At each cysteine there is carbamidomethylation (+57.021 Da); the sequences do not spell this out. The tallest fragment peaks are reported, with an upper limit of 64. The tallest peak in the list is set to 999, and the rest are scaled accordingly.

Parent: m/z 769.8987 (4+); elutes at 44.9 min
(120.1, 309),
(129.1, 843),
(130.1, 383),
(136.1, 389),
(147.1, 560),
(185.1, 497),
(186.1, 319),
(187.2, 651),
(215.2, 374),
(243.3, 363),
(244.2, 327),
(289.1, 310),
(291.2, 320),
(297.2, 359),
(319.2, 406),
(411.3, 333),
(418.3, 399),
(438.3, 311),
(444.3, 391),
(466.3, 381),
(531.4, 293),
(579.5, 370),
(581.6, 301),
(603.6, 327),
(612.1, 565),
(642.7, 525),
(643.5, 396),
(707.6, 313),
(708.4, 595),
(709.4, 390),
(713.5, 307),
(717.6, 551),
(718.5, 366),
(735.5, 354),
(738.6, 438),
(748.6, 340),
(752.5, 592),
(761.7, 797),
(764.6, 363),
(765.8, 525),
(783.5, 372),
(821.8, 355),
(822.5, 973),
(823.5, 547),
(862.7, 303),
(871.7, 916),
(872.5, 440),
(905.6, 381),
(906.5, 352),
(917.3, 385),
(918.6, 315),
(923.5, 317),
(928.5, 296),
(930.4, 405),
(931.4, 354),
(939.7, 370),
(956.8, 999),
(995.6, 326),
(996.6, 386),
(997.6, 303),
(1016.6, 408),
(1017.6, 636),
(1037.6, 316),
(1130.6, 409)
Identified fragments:
| m/z | ion |
|---|---|
| 147.1 | y1 +K |
| 289.1 | y3 +AA |
| 418.3 | y4 +E |
| 531.4 | y5 +L |
| 783.5 | y7 +HD |
| 930.4 | y8 +F |
| 821.8 | y14++ |
| 871.7 | y15++ +V |
| 956.8 | y17++ +GL |
| 215.2 | b2 +TI |
| 466.3 | b4 +NH |
| 708.4 | b6 +LE |
| 923.5 | b8 +NT |
| 1037.6 | b9 +N |
| 1017.6 | b18++ |
| 129.1 | y1-H2O |
| 187.2 | a2 |
| 120.1 | imm F |
Call: TINHLENTNQGLVNDKNKLFHDLEAAK [99%]
Mods: none
Calculated mass: 3075.5738 Da
Precursor mass error: -2.6 ppm
Explained intensity: 32%
Bond coverage: 15 of 26
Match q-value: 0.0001
Source protein: Uncharacterized protein (A0A913WWE5)
Protein's organism: Exaiptasia diaphana
Precursor neutral mass: 3075.566 Da

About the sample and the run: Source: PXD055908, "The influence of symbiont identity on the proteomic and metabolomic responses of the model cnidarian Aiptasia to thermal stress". Sample source (organism): Exaiptasia diaphana. Conditions of this sample: material: host tissue fraction (symbionts removed). The digest was prepared with trypsin. These are HCD spectra acquired on Orbitrap Fusion Lumos. Fragment m/z values are accurate only to about 0.5.